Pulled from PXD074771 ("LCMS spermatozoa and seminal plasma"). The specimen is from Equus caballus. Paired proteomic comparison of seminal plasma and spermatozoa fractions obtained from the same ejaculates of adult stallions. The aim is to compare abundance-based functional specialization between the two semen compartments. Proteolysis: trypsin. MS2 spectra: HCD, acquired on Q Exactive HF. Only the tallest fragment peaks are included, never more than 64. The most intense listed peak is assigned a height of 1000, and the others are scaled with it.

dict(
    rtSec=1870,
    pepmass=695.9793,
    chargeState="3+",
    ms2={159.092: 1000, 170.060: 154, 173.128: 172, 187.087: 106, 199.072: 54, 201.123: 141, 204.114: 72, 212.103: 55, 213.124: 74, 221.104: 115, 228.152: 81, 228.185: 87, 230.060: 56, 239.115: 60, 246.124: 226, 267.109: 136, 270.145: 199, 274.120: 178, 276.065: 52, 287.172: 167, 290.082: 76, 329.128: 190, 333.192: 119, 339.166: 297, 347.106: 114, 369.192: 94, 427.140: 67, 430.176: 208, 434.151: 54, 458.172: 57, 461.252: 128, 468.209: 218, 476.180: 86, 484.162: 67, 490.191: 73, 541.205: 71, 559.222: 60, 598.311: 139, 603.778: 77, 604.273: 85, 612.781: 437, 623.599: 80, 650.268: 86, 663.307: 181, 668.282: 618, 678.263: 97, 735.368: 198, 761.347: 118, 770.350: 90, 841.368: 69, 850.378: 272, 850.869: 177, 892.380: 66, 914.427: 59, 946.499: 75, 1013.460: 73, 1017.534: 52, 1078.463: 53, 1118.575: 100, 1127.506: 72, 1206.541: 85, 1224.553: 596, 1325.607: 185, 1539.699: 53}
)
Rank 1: ISWC(+57.02)S(+27.99)VTPNYDHHGAWK
Confidence: 90%
Modifications: carbamidomethylation on C4 and formylation on S5
Calculated mass: 2084.9163 Da
Intensity explained: 55%
Bond coverage: 11 of 16
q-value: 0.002
Observed mass: 2084.916 Da
Stretches of unproven order: I1-S2, S5-V6, Y10-D11, G14-A15, W16-K17
Assignments:
- imm(W), 159.09
- a2, 173.13
- b2, 201.12
- int PN, 212.10
- int SW-CO, 246.12
- int SW, 274.12
- int C(+57.02)S(+27.99), 276.07
- y2, 333.19
- b3-H2O, 369.19
- int SWC(+57.02), 434.15
- y4, 461.25
- int C(+57.02)S(+27.99)VT, 476.18
- int PNYD, 490.19
- y5, 598.31
- y10-H2O^2+, 603.78
- y10-NH3^2+, 604.27
- y10^2+, 612.78
- y11^2+, 663.31
- y6, 735.37
- y13-H2O^2+, 761.35
- y13^2+, 770.35
- y14-H2O^2+, 841.37
- y14^2+, 850.38
- y8, 1013.46
- y9, 1127.51
- y10-H2O, 1206.54
- y10, 1224.55
- y11, 1325.61
- y13, 1539.70